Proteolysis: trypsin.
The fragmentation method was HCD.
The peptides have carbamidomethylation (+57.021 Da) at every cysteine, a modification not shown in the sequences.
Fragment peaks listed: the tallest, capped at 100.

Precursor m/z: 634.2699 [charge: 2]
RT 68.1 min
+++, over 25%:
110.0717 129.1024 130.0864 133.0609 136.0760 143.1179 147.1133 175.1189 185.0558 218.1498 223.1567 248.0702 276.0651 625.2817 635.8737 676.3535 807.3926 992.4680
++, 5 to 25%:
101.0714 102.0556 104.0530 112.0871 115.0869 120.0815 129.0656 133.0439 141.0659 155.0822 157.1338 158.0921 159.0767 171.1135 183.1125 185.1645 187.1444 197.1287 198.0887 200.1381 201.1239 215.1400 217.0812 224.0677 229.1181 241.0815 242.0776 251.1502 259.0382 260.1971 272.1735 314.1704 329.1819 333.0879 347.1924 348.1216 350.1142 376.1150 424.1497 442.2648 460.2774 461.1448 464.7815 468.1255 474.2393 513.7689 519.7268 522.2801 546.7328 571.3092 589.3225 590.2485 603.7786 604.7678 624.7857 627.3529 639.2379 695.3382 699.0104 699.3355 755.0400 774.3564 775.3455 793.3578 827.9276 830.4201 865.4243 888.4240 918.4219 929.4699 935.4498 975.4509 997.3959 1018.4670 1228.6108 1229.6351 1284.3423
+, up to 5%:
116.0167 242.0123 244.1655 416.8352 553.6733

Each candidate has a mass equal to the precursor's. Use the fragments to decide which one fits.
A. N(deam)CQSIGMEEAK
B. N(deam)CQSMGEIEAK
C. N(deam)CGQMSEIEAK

(C)
Number of matched b and y ions: 5 for A, 7 for B and 12 for C.

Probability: 99%
Annotation:
y1 147.1133
y2 218.1498
y3 347.1924
y4 460.2774
y5 589.3225
y6 676.3535
y7 807.3926
y8 935.4498
y9 992.4680
b2 276.0651
b3 333.0879
b4 461.1448
y1-H2O 129.1024
y1-NH3 130.0864
y2-H2O 200.1381
y2-NH3 201.1239
y3-H2O 329.1819
y4-H2O 442.2648
y5-H2O 571.3092
y8-NH3 918.4219
y9-NH3 975.4509
b2-NH3 259.0382
a2 248.0702
int. IEA 314.1704
int. MSE 348.1216
Imm-Q 101.0714
Imm-E 102.0556
Imm-M 104.0530
Imm-C(cam) 133.0439